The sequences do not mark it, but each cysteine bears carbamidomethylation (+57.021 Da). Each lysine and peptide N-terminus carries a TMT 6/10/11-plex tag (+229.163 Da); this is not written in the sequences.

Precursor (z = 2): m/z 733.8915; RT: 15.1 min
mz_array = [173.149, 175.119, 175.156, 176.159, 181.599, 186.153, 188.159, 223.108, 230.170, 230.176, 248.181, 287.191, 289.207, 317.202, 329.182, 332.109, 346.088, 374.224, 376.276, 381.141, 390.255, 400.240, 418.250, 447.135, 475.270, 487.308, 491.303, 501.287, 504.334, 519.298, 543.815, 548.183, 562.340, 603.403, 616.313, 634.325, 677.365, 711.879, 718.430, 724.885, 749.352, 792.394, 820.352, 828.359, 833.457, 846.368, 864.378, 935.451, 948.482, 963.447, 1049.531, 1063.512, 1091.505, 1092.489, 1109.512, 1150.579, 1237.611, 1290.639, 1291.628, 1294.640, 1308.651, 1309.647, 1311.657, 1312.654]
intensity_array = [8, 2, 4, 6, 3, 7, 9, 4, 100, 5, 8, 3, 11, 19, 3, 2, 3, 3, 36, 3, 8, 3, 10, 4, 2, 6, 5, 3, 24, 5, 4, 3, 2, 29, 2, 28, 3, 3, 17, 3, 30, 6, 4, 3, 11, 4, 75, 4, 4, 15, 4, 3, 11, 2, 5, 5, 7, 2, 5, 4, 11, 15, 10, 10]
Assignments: y_1 = 376.276; y_2 = 504.334; y_3 = 603.403; y_4 = 718.430; y_5 = 833.457; y_6 = 948.482; y_7 = 1049.531; y_8 = 1150.579; b_1 = 317.202; b_2 = 418.250; b_3 = 519.298; b_4 = 634.325; b_5 = 749.352; b_6 = 864.378; b_7 = 963.447; b_8 = 1091.505; y_2-NH3 = 487.308; b_2-H2O = 400.240; b_3-H2O = 501.287; b_4-H2O = 616.313; b_6-H2O = 846.368; a_1 = 289.207; a_2 = 390.255; a_3 = 491.303; a_7 = 935.451; a_8 = 1063.512; parent-H2O^2 = 724.885; internal-TDD = 332.109; internal-DDD = 346.088; internal-TDDD = 447.135; intact tag = 230.170
Possible sequences:
- STTDDDVQK [0.99]
Mods: only the fixed ones
Formula: C55[13C]8H105N13[15N]2O24
Mass error: +1.3 ppm
Bonds covered: 8 of 8
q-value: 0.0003
Order taken from the database: none

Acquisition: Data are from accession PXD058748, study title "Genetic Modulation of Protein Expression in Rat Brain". The analysed material came from Rattus norvegicus. Recorded for this sample: material: whole brain. Protease for the digest: trypsin. The fragmentation method was HCD, and the measurements were made on Orbitrap Fusion.